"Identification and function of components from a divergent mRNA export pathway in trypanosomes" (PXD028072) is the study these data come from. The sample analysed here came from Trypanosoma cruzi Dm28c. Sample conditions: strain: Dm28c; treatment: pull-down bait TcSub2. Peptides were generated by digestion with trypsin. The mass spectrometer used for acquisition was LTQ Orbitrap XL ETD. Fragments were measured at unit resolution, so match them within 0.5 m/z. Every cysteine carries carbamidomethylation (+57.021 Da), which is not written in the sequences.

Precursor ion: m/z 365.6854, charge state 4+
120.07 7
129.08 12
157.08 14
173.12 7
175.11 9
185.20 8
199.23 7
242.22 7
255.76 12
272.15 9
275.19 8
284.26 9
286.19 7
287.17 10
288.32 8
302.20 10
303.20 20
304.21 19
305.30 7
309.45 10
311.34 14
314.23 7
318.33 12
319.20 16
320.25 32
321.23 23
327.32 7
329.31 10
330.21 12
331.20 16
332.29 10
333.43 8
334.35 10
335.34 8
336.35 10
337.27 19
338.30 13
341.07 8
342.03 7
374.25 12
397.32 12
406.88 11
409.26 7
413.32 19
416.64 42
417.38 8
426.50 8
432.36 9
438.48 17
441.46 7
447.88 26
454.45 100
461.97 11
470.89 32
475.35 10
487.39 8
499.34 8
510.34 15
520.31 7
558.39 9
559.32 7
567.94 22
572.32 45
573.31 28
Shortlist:
1) FRSEDDAELIHK | confident
Error: +1.5 ppm
Bonds covered: 6 of 11
Protein: Uncharacterized protein (TCDM_14147, V5AVE3)
Position in protein: 146-157
Organism: Trypanosoma cruzi
Residues the ladder does not order: F1-E4, D6-A7, H11-K12
Peak annotations: 284.26 y2+ | 397.32 y3+ | 199.23 y3++ | 510.34 y4+ | 320.25 y5++ | 413.32 y7++ | 470.89 y8++ | 520.31 b4+ | 318.33 b5++ | 286.19 b2-H2O+ | 374.25 b3-NH3+